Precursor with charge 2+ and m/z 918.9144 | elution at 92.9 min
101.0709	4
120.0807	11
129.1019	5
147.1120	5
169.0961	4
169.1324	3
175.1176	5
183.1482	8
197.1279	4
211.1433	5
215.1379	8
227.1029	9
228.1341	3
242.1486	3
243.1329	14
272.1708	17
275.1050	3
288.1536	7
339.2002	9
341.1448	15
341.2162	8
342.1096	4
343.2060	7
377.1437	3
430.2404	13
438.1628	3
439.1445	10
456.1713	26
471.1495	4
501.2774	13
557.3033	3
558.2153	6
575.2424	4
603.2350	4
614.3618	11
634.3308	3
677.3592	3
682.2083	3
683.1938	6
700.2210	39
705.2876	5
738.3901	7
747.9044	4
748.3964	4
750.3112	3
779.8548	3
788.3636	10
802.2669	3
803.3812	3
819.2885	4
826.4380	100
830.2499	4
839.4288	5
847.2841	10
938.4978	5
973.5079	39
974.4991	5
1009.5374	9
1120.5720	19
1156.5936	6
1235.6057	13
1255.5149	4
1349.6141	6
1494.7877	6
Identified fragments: [(175.1176, "y1"), (272.1708, "y2"), (343.2060, "y3"), (430.2404, "y4"), (501.2774, "y5"), (614.3618, "y6"), (826.4380, "y8"), (973.5079, "y9"), (1120.5720, "y10"), (1235.6057, "y11"), (788.3636, "y14++"), (779.8548, "y14-NH3++"), (700.2210, "b6-NH3"), (847.2841, "b7-NH3"), (169.0961, "int(AP)"), (227.1029, "int(PE)"), (341.1448, "int(PEN)"), (377.1437, "int(NDF)"), (456.1713, "int(PEND)"), (603.2350, "int(PENDF)"), (750.3112, "int(PENDFF)"), (120.0807, "immonium F")]
Best candidate: C(+57.02)TPENDFFPDLASAPR
ID confidence: 0.99
Runners-up: none close
Formula: C80H117N21O27S | Calculated mass: 1835.8148 Da | Precursor error: -0.3 ppm | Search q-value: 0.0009 | Source protein: Aminotransferase class I/classII large domain-containing protein (AXG93_4472s1000, A0A176VK80) | Location: 231-246 | Measured neutral mass: 1835.814 Da | Order taken from the database: C1-T2, P3-N5, P9-D10

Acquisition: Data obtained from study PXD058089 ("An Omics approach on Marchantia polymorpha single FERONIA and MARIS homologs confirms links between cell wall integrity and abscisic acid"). organism=Marchantia polymorpha. Conditions of this sample: run type: fraction series; material: thallus with rhizoids; pooled conditions: Tak-1, Tak-2, Mpfer-1, Mpmri-1; extract: strong cation exchange fractionation; fraction: SCX fraction 5. For digestion, trypsin was used. Acquisition details: instrument Q Exactive Plus, fragmentation HCD.